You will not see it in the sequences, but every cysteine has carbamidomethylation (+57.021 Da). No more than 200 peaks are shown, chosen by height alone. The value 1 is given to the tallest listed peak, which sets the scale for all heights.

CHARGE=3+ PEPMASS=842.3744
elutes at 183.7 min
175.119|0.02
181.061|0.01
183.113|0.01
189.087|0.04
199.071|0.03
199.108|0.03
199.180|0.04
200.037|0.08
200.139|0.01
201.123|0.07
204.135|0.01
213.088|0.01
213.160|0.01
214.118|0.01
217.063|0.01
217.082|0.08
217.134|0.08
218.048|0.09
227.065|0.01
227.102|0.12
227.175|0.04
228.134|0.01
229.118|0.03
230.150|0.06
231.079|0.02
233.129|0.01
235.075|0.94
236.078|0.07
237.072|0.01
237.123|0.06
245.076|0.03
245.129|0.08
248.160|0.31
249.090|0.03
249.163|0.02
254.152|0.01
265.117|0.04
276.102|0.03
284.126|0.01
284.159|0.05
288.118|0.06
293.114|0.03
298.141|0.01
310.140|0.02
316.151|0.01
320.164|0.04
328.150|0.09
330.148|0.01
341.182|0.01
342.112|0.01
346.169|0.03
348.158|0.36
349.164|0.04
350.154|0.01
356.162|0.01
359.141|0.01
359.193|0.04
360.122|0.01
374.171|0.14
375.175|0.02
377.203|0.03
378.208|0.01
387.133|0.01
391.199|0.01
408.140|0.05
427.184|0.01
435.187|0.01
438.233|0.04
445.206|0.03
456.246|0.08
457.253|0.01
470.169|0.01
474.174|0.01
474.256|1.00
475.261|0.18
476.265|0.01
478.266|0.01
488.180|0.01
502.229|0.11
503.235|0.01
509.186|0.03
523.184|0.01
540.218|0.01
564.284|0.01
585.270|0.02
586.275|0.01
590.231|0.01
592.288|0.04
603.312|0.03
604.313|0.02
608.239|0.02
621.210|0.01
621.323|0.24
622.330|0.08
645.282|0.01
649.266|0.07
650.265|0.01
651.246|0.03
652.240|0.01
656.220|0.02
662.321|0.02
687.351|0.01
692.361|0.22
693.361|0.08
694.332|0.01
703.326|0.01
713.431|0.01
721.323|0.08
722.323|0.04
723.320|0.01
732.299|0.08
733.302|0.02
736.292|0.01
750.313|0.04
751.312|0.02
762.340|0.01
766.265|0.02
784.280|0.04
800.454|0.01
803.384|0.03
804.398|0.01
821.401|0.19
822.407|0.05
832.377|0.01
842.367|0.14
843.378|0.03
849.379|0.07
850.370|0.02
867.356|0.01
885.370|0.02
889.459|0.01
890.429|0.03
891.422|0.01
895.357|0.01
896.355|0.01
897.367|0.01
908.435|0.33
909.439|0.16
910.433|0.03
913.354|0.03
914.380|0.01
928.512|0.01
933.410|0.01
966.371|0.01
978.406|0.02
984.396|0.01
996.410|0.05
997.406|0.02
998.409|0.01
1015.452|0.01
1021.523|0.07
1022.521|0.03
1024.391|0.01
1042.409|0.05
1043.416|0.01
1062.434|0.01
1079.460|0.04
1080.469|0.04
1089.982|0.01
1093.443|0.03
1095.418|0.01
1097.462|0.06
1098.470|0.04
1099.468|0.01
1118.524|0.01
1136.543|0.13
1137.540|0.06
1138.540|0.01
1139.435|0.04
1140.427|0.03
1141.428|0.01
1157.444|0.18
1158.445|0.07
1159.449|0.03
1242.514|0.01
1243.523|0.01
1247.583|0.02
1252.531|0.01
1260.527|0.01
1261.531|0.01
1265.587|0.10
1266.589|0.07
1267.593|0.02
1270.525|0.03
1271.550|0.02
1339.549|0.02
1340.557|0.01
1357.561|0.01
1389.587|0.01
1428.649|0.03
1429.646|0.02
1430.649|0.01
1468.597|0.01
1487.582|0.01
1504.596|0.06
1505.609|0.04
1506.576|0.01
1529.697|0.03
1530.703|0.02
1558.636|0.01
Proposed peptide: SM(ox)IPFEQM(ox)TYEDLSEAFPETK (confidence 0.99)
PTMs: oxidation on M2 and oxidation on M8; Chemical formula: C111H165N23O40S2; Theoretical neutral mass: 2524.1026 Da; Error: -0.5 ppm; Share of listed intensity explained: 78%; Bond coverage: 17 of 20; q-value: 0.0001; Neutral mass: 2524.101 Da; Order not shown by the fragments: S1-M2, F5-E6, T20-K21
Peak labels:
248.160: y2 +TK
377.203: y3 +E
474.256: y4 +P
621.323: y5 +F
692.361: y6 +A
821.401: y7 +E
908.435: y8 +S
1021.523: y9 +L
1136.543: y10 +D
1265.587: y11 +E
1428.649: y12 +Y
1529.697: y13 +T
235.075: b2 +SM(ox)
348.158: b3 +I
445.206: b4 +P
721.323: b6 +FE
849.379: b7 +Q
996.410: b8 +M(ox)
1097.462: b9 +T
1260.527: b10 +Y
1504.596: b12 +ED
230.150: y2-H2O
359.193: y3-H2O
456.246: y4-H2O
229.118: y4-NH3++
603.312: y5-H2O
890.429: y8-H2O
1247.583: y11-H2O
217.063: b2-H2O
284.159: b3-CH4SO
330.148: b3-H2O
978.406: b8-H2O
1079.460: b9-H2O
1242.514: b10-H2O
1487.582: b12-NH3
320.164: a3
183.113: internal LS-H2O
189.087: internal SE-CO
199.071: internal SE-H2O
199.108: internal PE-CO
201.123: internal LS
217.082: internal SE
217.134: internal PF-CO
227.065: internal ED-H2O
227.102: internal PE
231.079: internal M(ox)T-H2O
237.123: internal TY-CO
245.076: internal ED
245.129: internal PF
249.090: internal M(ox)T
265.117: internal TY
276.102: internal QM(ox)
288.118: internal SEA
293.114: internal YE
298.141: internal DLS-H2O
310.140: internal PET-H2O
316.151: internal DLS
328.150: internal PET
356.162: internal PFE-H2O
374.171: internal PFE
408.140: internal YED
435.187: internal SEAF
502.229: internal PFEQ
509.186: internal TYED
649.266: internal PFEQM(ox)
750.313: internal PFEQM(ox)T
236.078: b2 iso1
249.163: y2 iso1
349.164: b3 iso1
375.175: internal PFE iso1
378.208: y3 iso1
457.253: y4-H2O iso1
475.261: y4 iso1
476.265: y4 iso2
503.235: internal PFEQ iso1
604.313: y5-H2O iso1
622.330: y5 iso1
650.265: internal PFEQM(ox) iso1
693.361: y6 iso1
722.323: b6 iso1
723.320: b6 iso2
751.312: internal PFEQM(ox)T iso1
822.407: y7 iso1
909.439: y8 iso1
997.406: b8 iso1
998.409: b8 iso2
1022.521: y9 iso1
1080.469: b9-H2O iso1
1098.470: b9 iso1
1099.468: b9 iso2
1137.540: y10 iso1
1138.540: y10 iso2
1243.523: b10-H2O iso1
1261.531: b10 iso1
1266.589: y11 iso1
1267.593: y11 iso2
1429.646: y12 iso1
1430.649: y12 iso2
1505.609: b12 iso1
1530.703: y13 iso1

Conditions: The sample material stems from Taeniopygia guttata. The sample: run type: fraction series; extract: RIPA buffer protein extract, SDS-PAGE in-gel tryptic digest. The protease used was trypsin. Acquisition: HCD on Q Exactive.